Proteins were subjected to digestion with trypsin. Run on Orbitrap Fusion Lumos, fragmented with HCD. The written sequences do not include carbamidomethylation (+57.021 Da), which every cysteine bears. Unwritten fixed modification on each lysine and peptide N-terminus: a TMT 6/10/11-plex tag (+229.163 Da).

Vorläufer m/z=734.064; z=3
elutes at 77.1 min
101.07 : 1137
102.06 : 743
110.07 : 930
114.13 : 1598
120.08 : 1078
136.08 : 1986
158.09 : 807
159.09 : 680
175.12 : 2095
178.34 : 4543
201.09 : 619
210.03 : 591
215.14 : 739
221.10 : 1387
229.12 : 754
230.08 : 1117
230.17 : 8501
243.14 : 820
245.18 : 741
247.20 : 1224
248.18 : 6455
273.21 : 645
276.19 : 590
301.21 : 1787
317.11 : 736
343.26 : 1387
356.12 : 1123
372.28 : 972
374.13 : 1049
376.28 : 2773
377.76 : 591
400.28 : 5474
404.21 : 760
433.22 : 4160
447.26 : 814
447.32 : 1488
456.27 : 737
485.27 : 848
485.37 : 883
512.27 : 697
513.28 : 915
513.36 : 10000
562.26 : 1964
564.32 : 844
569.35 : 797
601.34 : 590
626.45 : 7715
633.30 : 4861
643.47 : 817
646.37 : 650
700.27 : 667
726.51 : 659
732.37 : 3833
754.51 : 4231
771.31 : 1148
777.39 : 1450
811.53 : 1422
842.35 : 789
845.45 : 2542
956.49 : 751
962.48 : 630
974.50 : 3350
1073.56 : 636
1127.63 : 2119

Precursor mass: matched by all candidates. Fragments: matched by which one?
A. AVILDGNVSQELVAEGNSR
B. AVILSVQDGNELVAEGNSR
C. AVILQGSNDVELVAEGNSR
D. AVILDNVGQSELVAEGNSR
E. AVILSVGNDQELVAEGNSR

C, that is, AVILQGSNDVELVAEGNSR. Count of matched b and y ions: 11 for A, 11 for B, 15 for C, 11 for D and 11 for E.

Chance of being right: 0.99
Fragment ions: imm. Q (101.07), imm. E (102.06), y1-NH3 (158.09), y1 (175.12), AE internal (201.09), EL-CO internal (215.14), VE internal (229.12), ND internal (230.08), tag ion (230.17), EL internal (243.14), a1 (273.21), b1 (301.21), SND internal (317.11), a2 (372.28), GSND internal (374.13), b2 (400.28), y4 (433.22), a3 (485.37), b3 (513.36), y5 (562.26), b4 (626.45), y6 (633.30), a5 (726.51), y7 (732.37), b5 (754.51), b6 (811.53), y8 (845.45), y9-H2O (956.49), y9 (974.50), y10 (1073.56), b9 (1127.63)